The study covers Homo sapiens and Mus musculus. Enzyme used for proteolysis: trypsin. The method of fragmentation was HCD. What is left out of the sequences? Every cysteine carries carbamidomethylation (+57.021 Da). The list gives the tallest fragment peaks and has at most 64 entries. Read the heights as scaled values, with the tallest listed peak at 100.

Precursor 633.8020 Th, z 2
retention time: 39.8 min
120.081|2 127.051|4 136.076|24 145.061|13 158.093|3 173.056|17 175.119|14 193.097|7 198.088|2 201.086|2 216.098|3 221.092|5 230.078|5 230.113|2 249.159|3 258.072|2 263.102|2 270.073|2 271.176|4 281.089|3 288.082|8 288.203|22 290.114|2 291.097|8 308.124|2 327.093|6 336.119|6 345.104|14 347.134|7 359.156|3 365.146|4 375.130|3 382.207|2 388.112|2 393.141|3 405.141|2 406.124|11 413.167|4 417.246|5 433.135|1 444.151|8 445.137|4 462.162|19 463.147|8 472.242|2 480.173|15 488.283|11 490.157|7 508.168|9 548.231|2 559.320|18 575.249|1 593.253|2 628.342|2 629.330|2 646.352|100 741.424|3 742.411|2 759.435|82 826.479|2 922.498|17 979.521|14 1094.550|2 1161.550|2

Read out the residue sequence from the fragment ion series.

The precursor is at m/z 633.8020, its charge is 2+, and its neutral mass is 1265.589 Da.

y series | from C-terminus | start H2O + H+ (19.018):
y1 175.119: +156.101 = R
y2 288.203: +113.084 = L/I
y3 417.246: +129.043 = E
y4 488.283: +71.037 = A
y5 559.320: +71.037 = A
y6 646.352: +87.032 = S
y7 759.435: +113.083 = L/I
y8 922.498: +163.063 = Y
y9 979.521: +57.023 = G
y10 1094.550: +115.029 = maybe D
Step from the last y ion to MH+: 172.05 = perhaps D + G (order unknown)

With a proton (1.007) as the starting point, the b ladder from the N-terminus reads:
b2 173.056: +172.049 = perhaps D + G (order unknown)
b3 288.082: +115.026 = maybe D
b4 345.104: +57.022 = G
b5 508.168: +163.064 = Y

Combined: [172.049][115.026]GYLSAAELR. These steps give only the mass of each gap. Leu and Ile weigh the same, so both are written L.

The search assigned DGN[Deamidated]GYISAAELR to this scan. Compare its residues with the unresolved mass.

The gap of 172.049 is DG, calculated 172.048.
The gap of 115.026 is N[Deamidated], calculated 115.027.
Calculated mass 1265.589 Da; observed 1265.589 Da.

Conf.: 0.99
Ions assigned: 175.119: y1 | 288.203: y2 | 417.246: y3 | 488.283: y4 | 559.320: y5 | 646.352: y6 | 759.435: y7 | 922.498: y8 | 979.521: y9 | 1094.550: y10 | 173.056: b2 | 288.082: b3 | 345.104: b4 | 508.168: b5 | 158.093: y1-NH3 | 271.176: y2-NH3 | 628.342: y6-H2O | 629.330: y6-NH3 | 741.424: y7-H2O | 742.411: y7-NH3 | 270.073: b3-H2O | 327.093: b4-H2O | 490.157: b5-H2O | 145.061: a2 | 480.173: a5 | 193.097: int GY-CO | 201.086: int AE | 221.092: int GY | 230.078: int GN[Deamidated]G | 230.113: int SAA | 336.119: int N[Deamidated]GY | 359.156: int SAAE | 393.141: int GN[Deamidated]GY | 136.076: Y immonium